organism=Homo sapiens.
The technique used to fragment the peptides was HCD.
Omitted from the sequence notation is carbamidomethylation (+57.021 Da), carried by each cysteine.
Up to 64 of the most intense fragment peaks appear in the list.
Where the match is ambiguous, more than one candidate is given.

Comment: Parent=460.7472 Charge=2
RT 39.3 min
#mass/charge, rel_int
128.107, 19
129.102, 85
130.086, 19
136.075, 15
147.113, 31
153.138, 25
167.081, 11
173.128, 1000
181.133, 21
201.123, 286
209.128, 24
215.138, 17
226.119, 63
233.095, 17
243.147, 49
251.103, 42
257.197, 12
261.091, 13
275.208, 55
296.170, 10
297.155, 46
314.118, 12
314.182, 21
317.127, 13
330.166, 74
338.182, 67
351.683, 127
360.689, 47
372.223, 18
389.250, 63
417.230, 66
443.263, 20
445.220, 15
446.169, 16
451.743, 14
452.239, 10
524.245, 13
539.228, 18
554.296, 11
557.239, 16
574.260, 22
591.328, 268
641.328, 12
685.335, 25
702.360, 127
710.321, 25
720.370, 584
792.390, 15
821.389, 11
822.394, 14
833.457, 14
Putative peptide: SLEMANKK [0.99]
PTMs: none; Elemental formula: C38H69N11O13S; Calculated mass: 919.4797 Da; Error: +0.2 ppm; Bonds covered: 6 of 7; Protein: Small ribosomal subunit protein uS15m (MRPS15, P82914); Protein positions: 94-101; Protein's organism: Homo sapiens
Ion assignments: y1+ = 147.113, y2+ = 275.208, y3+ = 389.250, y5+ = 591.328, y5++ = 296.170, y6+ = 720.370, y6++ = 360.689, y7+ = 833.457, y7++ = 417.230, b2+ = 201.123, b3+ = 330.166, y1-H2O+ = 129.102, y1-NH3+ = 130.086, y2-H2O+ = 257.197, y3-NH3+ = 372.223, y4-NH3+ = 443.263, y6-H2O+ = 702.360, y6-H2O++ = 351.683, a2+ = 173.128, parent-H2O++ = 451.743, internal EM-CO = 233.095, internal NK = 243.147, internal EM = 261.091, internal ANK = 314.182, internal MAN = 317.127, internal MANK = 445.220, internal EMAN = 446.169